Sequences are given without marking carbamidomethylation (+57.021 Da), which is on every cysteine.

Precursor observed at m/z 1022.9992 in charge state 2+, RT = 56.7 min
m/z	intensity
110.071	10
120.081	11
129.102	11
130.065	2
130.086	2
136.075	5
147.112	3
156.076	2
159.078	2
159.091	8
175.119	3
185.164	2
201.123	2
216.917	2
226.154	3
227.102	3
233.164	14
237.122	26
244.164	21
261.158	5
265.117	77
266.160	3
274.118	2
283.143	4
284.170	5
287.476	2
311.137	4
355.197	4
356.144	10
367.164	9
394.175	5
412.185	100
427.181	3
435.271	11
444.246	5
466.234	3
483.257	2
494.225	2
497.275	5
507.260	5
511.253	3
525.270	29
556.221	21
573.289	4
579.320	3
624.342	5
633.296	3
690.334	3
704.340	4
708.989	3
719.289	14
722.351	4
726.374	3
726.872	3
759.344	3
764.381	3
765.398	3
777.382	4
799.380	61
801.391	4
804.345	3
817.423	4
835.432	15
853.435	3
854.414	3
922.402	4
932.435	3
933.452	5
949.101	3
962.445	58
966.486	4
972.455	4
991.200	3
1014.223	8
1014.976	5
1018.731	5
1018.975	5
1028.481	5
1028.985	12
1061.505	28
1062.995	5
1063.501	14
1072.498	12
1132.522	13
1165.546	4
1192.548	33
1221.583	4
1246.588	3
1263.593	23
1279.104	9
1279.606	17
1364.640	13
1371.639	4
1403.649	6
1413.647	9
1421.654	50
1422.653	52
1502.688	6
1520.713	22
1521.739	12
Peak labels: {"y1 +K": 147.112, "y2 +P": 244.164, "y4 +AE": 444.246, "y5 +E": 573.289, "y7 +PE": 799.380, "y8 +Y": 962.445, "y9 +V": 1061.505, "y10 +M": 1192.548, "y11 +A": 1263.593, "y12 +T": 1364.640, "y13 +G": 1421.654, "y14 +V": 1520.713, "y15^2 +I": 817.423, "b2 +TY": 265.117, "b3 +F": 412.185, "b4 +I": 525.270, "b5 +V": 624.342, "b8 +GTA": 853.435, "y1-18": 129.102, "y1-17": 130.086, "y2-18": 226.154, "y3-18": 355.197, "y13-18": 1403.649, "b3-18": 394.175, "b4-18": 507.260, "b8-18": 835.432, "b9-18": 966.486, "a2": 237.122, "a4": 497.275, "int GT": 159.078, "int PE": 227.102, "int FI-28": 233.164, "int FI": 261.158, "int YF-28": 283.143, "int YF": 311.137, "int PEE": 356.144, "int PEEA": 427.181, "int PEEAE": 556.221, "F immonium": 120.081, "Y immonium": 136.075, "y13 isotope": 1422.653}
Suggested sequence: TYFIVGTAMVYPEEAEPK
Certainty: 99%
Could also be: none in contention
Modifications: none | Molecular formula: C95H141N19O29S | Intensity explained: 71% | Source protein: DNA damage-binding protein 1 (DDB1, Q16531) | Organism: Homo sapiens

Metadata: Species: Homo sapiens. Fragmented using HCD.